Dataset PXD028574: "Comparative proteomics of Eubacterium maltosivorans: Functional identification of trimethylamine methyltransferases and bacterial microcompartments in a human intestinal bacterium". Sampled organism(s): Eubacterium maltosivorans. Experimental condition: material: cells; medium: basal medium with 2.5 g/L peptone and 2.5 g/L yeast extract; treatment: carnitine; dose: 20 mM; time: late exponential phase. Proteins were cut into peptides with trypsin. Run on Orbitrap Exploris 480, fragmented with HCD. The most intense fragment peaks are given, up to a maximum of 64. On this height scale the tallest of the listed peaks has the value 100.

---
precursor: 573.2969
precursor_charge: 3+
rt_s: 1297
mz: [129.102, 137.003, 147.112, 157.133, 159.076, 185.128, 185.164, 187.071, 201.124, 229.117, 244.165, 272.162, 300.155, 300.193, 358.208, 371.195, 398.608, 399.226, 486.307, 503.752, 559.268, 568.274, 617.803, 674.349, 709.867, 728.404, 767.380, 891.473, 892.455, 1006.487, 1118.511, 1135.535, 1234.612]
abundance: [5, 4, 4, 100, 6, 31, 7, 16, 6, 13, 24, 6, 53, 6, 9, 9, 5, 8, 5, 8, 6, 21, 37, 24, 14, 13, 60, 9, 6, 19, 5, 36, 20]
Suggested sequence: ALDALVEDYNQKNPK
Confidence: 99%
Other contenders: -
Modifications: none | Molecular formula: C75H120N20O26 | Bond coverage: 12 of 14 | Species: Eubacterium maltosivorans | Precursor neutral mass: 1716.869 Da | Order taken from the database: A1-L2, N10-Q11
Fragment ions: 129.102 = y_1-H2O, 147.112 = y_1, 157.133 = a_2, 159.076 = DA-CO internal, 185.128 = b_2, 187.071 = DA internal, 201.124 = LD-CO internal, 229.117 = LD internal, 244.165 = y_2, 272.162 = a_3, 300.155 = b_3, 358.208 = y_3, 371.195 = b_4, 399.226 = DALV internal, 486.307 = y_4, 503.752 = y_8 2+, 559.268 = y_9-H2O 2+, 568.274 = y_9 2+, 617.803 = y_10 2+, 674.349 = y_11 2+, 709.867 = y_12 2+, 728.404 = y_6, 767.380 = y_13 2+, 891.473 = y_7, 1006.487 = y_8, 1118.511 = y_9-NH3, 1135.535 = y_9, 1234.612 = y_10